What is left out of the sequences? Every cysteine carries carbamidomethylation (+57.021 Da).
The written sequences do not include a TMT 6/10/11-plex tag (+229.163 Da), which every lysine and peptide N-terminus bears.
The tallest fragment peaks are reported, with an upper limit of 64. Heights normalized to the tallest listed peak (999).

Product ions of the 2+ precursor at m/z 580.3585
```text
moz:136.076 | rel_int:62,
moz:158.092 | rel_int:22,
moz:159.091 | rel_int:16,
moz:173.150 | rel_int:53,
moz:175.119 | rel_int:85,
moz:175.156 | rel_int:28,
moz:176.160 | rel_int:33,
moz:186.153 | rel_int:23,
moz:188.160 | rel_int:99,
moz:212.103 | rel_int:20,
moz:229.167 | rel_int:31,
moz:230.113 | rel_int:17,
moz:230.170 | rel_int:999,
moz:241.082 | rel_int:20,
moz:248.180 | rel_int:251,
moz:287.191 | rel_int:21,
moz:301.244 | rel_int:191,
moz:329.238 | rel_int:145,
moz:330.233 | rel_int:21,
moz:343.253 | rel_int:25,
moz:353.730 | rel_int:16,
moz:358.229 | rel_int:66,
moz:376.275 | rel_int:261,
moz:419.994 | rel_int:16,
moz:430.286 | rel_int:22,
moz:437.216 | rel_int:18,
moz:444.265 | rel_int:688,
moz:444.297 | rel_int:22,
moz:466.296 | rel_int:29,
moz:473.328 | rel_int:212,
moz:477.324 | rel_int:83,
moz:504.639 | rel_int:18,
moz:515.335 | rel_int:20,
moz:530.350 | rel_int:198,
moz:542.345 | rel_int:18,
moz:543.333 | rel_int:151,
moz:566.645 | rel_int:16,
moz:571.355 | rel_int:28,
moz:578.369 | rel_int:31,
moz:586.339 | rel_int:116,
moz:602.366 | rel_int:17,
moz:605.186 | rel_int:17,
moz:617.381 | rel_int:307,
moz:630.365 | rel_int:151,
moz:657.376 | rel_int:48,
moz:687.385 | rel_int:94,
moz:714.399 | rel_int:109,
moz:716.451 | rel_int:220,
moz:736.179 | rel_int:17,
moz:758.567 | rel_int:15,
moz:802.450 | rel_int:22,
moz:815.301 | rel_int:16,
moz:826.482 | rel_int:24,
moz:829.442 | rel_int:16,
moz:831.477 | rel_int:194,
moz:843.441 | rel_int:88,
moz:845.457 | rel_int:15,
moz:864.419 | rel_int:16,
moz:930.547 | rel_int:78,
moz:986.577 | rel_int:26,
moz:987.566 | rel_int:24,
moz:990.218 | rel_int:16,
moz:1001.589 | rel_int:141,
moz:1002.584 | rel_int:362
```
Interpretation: VDVSGPK
Estimated probability: 0.99
Modifications: only the fixed ones
Chemical formula: C46[13C]8H92N10[15N]2O15
Theoretical neutral mass: 1158.7014 Da
Precursor mass error: +0.9 ppm
Backbone bonds with an ion: 6 of 6
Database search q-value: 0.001
Protein match: Neuroblast differentiation-associated protein AHNAK (AHNAK, Q09666)
Organism: Homo sapiens
Specificity: one end was not made by the enzyme
Matched peaks:
| m/z | ion |
|---|---|
| 230.170 | whole tag |
| 301.244 | a1 |
| 329.238 | b1 |
| 376.275 | y1 |
| 444.265 | b2 |
| 473.328 | y2 |
| 515.335 | a3 |
| 530.350 | y3 |
| 543.333 | b3 |
| 571.355 | p-H2O^2+ |
| 602.366 | a4 |
| 617.381 | y4 |
| 630.365 | b4 |
| 687.385 | b5 |
| 716.451 | y5 |
| 831.477 | y6 |

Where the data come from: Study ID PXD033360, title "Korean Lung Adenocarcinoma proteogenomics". Taxonomy: Homo sapiens. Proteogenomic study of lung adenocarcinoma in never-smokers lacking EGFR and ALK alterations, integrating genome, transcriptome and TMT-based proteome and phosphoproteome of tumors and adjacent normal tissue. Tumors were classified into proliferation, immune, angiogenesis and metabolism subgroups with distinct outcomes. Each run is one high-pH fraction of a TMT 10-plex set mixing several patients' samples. Recorded for this sample: material: lung tissue; clinical group: never-smoker lung adenocarcinoma without EGFR or ALK alteration; extract: tryptic peptides, high-pH reversed-phase fraction, global proteome; fraction: 21. Protein cleavage by trypsin. Fragmentation by HCD; spectra measured on Q Exactive.